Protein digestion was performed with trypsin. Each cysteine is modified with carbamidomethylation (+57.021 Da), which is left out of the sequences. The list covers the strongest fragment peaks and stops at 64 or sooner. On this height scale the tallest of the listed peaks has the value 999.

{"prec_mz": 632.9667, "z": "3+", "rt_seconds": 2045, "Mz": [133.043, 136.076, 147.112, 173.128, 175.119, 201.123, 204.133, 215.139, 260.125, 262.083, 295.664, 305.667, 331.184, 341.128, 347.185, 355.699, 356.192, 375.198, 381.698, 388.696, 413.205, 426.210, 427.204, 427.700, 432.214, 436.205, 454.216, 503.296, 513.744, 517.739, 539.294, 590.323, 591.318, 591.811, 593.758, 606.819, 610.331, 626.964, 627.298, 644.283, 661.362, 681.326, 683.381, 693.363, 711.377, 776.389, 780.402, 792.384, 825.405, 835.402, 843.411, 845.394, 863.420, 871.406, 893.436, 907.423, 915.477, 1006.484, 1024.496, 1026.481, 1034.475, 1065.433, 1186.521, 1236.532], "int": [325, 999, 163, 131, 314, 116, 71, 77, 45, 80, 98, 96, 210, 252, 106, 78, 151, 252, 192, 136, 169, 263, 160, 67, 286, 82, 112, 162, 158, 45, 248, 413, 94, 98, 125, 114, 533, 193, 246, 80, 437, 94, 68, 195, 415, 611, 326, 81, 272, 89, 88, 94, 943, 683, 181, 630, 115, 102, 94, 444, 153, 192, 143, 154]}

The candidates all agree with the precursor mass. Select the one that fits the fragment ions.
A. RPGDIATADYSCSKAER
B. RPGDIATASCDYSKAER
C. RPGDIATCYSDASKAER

Choose C, RPGDIATCYSDASKAER.

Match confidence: near certain, 99%
What each peak is: immonium C(cam) 133.043, immonium Y 136.076, y1 175.119, internal TC 262.083, y5 2+ 295.664, b6 2+ 305.667, y6 2+ 331.184, b7-H2O 2+ 347.185, b7 2+ 356.192, y3 375.198, y7 2+ 388.696, b4 426.210, b8-H2O 2+ 427.204, b8-NH3 2+ 427.700, y8 2+ 432.214, b8 2+ 436.205, y4 503.296, y9 2+ 513.744, b9 2+ 517.739, b5 539.294, y5 590.323, y10 2+ 593.758, b6 610.331, precursor-H2O 3+ 626.964, precursor-NH3 3+ 627.298, y11 2+ 644.283, y6 661.362, a7 683.381, b7-H2O 693.363, b7 711.377, y7 776.389, a8 843.411, y8 863.420, b8 871.406, y9 1026.481, b9 1034.475, y10 1186.521, b11 1236.532